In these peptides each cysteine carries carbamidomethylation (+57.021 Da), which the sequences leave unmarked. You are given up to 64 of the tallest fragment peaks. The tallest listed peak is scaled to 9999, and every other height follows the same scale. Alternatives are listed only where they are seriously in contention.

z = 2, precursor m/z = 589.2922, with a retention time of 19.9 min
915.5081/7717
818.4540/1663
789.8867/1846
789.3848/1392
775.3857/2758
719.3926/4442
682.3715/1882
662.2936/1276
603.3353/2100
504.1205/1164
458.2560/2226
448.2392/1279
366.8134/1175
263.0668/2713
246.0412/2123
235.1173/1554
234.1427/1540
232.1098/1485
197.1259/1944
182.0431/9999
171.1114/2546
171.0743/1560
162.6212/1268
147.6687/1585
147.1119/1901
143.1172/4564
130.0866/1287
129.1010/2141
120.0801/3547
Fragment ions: y1 +K = 147.11, y2 +S = 234.14, y4 +VD = 448.24, y7 +TVA = 719.39, y8 +V = 818.45, y9 +P = 915.51, y9(2+) = 458.26, b2 +DM[+15.9949] = 263.07, y1-18 = 129.10, y1-17 = 130.09
Top hit: DM[+15.9949]PVTVAVDSK 99%
PTMs: oxidation on M2
Precursor error: +0.2 ppm
Measured neutral mass: 1176.570 Da
Order not shown by the fragments: D1-M2, T5-A7, V8-D9

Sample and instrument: Enzymatic digestion was performed using trypsin. Which instrument and fragmentation? Orbitrap Exploris 480 and HCD.